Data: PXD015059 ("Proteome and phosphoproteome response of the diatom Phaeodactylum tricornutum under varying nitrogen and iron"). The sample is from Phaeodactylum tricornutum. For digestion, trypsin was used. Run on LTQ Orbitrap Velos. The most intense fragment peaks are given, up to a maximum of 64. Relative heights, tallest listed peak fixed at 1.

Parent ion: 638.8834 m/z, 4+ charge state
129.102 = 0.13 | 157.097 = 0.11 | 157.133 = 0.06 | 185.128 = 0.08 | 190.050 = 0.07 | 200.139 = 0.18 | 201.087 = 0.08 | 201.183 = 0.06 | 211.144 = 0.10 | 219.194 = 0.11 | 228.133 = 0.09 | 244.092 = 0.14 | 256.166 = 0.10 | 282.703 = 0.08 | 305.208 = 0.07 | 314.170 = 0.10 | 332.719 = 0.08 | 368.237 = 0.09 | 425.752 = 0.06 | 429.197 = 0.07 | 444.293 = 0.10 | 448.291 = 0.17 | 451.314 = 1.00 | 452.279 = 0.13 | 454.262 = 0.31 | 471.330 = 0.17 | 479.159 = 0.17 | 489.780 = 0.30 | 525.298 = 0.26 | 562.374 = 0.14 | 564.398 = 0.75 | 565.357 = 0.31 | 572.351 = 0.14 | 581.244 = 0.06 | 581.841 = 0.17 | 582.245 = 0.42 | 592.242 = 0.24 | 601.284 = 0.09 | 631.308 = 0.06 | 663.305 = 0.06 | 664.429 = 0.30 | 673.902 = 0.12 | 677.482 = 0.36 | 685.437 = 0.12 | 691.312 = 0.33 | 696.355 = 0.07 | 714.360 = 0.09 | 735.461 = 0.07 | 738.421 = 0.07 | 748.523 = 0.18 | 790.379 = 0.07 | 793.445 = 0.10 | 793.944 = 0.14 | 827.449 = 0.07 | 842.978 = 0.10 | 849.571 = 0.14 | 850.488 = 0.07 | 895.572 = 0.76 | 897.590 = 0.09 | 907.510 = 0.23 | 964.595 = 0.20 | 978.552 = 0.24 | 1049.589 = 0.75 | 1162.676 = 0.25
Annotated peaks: 451.314: y1 +K(itraq8); 564.398: y2 +L; 282.703: y2²⁺; 677.482: y3 +L; 748.523: y4 +A; 849.571: y5 +T; 964.595: y6 +D; 452.279: b1 +(itraq8)-F; 565.357: b2 +L; 664.429: b3 +V; 735.461: b4 +A; 850.488: b5 +D; 907.510: b6 +G; 978.552: b7 +A; 1049.589: b8 +A; 1162.676: b9 +I; 157.133: int. AI-CO; 185.128: int. AI; 201.087: int. AE; 244.092: int. ADG; 256.166: int. AAI; 314.170: int. LAE; 429.197: int. AELD; 305.208: intact tag
Candidate: (itraq8)-FLVADGAAILAELDTALLK(itraq8) (confidence 0.99)
Modified residues: an iTRAQ 8-plex tag on the N-terminus and an iTRAQ 8-plex tag on K19 | Precursor mass error: -1.6 ppm | Intensity explained: 49% | Bond coverage: 15 of 18 | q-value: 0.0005 | From protein: TauD/TfdA-like domain-containing protein (PTTT1_LOCUS51460, A0A8J9X8D5) | Protein positions: 41-59 | Protein's organism: Phaeodactylum tricornutum | Precursor neutral mass: 2551.504 Da | Residues the ladder does not order: L10-L13